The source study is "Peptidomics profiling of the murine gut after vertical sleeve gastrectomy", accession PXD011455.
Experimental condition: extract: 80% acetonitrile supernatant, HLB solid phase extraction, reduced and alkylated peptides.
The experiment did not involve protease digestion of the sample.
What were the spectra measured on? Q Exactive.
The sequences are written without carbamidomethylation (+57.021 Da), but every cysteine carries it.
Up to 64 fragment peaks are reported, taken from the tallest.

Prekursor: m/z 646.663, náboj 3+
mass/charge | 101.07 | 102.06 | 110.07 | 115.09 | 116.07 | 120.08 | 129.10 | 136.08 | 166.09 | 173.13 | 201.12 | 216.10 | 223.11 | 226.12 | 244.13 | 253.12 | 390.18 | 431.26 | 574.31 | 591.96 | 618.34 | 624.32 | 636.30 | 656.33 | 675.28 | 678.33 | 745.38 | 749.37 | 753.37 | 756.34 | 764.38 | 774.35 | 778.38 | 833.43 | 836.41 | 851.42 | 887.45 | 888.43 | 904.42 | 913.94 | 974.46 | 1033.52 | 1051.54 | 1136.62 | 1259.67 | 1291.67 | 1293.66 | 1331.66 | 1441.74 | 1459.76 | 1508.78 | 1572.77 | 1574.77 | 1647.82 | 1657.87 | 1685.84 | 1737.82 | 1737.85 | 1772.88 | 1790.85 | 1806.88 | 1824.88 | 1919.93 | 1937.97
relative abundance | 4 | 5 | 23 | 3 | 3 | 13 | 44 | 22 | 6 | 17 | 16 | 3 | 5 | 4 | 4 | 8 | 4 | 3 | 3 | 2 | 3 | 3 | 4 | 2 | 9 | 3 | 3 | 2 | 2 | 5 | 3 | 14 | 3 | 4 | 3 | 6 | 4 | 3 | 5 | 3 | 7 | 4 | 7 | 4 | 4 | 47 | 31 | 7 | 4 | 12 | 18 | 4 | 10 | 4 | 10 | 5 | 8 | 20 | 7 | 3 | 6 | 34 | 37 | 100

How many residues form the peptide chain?
Number of residues: 18.

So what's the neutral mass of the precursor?
With 1.00728 as the proton mass, (m/z − 1.00728) × 3 = 1936.967 Da.

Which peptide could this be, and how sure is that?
{"ISYDKAASKSIVNNGHSF": "99%"}

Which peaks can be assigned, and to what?
110.07 H immonium, 120.08 F immonium, 136.08 Y immonium, 166.09 y(1), 173.13 a(2), 201.12 b(2), 244.13 DK internal, 253.12 y(2), 390.18 y(3), 675.28 y(6), 678.33 b(6), 749.37 b(7), 756.34 y(7)-H2O, 774.35 y(7), 836.41 b(8), 887.45 y(8), 904.42 y(17)-NH3++, 974.46 y(9), 1033.52 b(10)-H2O, 1051.54 b(10), 1331.66 y(13), 1441.74 y(14)-H2O, 1459.76 y(14), 1574.77 y(15), 1685.84 b(16), 1737.85 y(16), 1772.88 b(17), 1806.88 y(17)-H2O, 1824.88 y(17)